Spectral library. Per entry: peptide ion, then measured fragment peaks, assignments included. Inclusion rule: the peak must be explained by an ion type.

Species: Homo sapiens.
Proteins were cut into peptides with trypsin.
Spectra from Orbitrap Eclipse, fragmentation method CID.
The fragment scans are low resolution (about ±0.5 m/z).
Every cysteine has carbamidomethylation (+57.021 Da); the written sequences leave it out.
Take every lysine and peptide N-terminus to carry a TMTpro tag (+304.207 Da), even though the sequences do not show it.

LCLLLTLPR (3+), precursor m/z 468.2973
272.2=14 y2
300.4=18 y5²⁺
346.3=23 b3²⁺
356.9=7 y6²⁺
385.3=26 y3
386.2=3 y3 13C
402.8=100 b4²⁺
459.2=78 b5²⁺
486.3=83 y4
487.4=17 y4 13C
509.9=41 b6²⁺
557.5=27 b7-H2O²⁺
578.3=14 b2
581.4=24 y5-H2O
599.5=58 y5
600.4=15 y5 13C
691.4=53 b3
692.4=11 b3 13C
712.5=7 y6
804.5=32 b4
805.5=9 b4 13C
Confidence: 0.99